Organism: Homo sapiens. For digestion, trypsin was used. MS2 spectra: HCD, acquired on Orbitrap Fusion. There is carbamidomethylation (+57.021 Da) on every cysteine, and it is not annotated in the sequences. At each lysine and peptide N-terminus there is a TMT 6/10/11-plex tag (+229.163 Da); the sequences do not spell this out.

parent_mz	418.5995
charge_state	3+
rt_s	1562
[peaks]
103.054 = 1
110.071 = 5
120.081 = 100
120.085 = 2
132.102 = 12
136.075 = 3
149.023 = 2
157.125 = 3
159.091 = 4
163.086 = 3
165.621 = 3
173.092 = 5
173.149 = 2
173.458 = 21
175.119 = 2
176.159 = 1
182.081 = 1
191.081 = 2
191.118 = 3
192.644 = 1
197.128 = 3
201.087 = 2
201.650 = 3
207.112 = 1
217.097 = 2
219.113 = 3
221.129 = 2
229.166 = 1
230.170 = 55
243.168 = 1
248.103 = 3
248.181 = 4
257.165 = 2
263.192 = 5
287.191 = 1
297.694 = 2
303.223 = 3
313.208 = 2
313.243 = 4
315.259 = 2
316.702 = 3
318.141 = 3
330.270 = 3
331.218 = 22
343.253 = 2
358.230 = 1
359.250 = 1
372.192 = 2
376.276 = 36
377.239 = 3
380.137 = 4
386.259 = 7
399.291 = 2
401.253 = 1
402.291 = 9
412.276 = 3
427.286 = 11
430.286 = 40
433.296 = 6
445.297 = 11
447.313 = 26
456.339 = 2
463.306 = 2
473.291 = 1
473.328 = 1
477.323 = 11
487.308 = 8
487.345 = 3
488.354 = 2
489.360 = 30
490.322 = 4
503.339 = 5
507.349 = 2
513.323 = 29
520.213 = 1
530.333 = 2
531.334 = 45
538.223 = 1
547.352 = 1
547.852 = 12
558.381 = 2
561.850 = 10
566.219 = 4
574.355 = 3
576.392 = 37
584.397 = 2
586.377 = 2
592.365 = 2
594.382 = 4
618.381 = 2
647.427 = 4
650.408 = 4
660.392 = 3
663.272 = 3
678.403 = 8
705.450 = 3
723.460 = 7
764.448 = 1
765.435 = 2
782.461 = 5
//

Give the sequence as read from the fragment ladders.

The precursor ion at m/z 418.5995 carries charge 3+, so its neutral mass is 1252.777 Da.

y series from the C-terminal end, starting value H2O + H+ (19.018):
y1 132.102: +113.084 = L/I
y2 489.360: +357.258 = K(+229.16)
y3 576.392: +87.032 = S
y4 723.460: +147.068 = F
From the last y ion up to MH+: 530.32 = a gap (residues unknown)

b ladder, read from the N-terminal end, beginning with a proton (1.007):
b1 331.218: +330.211 = T with the terminal +229.16
b2 430.286: +99.068 = V
b3 531.334: +101.048 = T
b4 678.403: +147.069 = F
b5 765.435: +87.032 = S
From the final b ion to the full peptide (MH+, water subtracted): 470.34 = a gap that fits K(+229.16) + L/I (order open)

Calculated mass 1252.780 Da; matched peptide TVTFSKL. Caveat: nothing in these steps tells L from I.

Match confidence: 99%
Peak labels: 120.081 imm(F), 132.102 y1, 230.170 tag ion, 303.223 a1, 331.218 b1, 402.291 a2, 412.276 b2-H2O, 427.286 int. SK-H2O, 430.286 b2, 445.297 int. SK, 489.360 y2, 503.339 a3, 513.323 b3-H2O, 531.334 b3, 558.381 y3-H2O, 561.850 b6^2, 574.355 int. FSK-H2O, 576.392 y3, 592.365 int. FSK, 650.408 a4, 660.392 b4-H2O, 678.403 b4, 705.450 y4-H2O, 723.460 y4, 765.435 b5